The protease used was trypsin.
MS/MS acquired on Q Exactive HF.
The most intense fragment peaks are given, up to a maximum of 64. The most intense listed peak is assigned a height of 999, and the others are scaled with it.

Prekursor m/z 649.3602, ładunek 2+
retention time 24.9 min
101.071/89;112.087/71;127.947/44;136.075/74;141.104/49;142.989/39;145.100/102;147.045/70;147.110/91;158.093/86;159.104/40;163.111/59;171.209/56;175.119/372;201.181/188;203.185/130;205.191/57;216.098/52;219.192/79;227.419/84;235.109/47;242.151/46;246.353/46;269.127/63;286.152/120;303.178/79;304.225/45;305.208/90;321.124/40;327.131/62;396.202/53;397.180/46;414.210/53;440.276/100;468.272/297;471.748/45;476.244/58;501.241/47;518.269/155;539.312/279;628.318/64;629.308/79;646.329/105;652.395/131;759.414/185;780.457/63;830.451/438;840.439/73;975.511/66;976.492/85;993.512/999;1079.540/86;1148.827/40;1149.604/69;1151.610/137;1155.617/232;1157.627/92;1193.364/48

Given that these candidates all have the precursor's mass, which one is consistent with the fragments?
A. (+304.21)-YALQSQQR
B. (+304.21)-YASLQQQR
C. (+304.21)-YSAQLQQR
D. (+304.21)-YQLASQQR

A
Matched b and y ions by option: 10 for A, 6 for B, 4 for C and 6 for D.

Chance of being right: 99%
Peak assignments: {"immonium Q": 101.071, "immonium R-NH3": 112.087, "immonium Y": 136.075, "y1-NH3": 158.093, "y1": 175.119, "int(QS)": 216.098, "int(LQ)": 242.151, "y2-NH3": 286.152, "y2": 303.178, "y3-NH3": 414.210, "a1": 440.276, "b1": 468.272, "y4-NH3": 501.241, "y4": 518.269, "b2": 539.312, "y5-H2O": 628.318, "y5-NH3": 629.308, "y5": 646.329, "b3": 652.395, "y6": 759.414, "b4": 780.457, "y7": 830.451}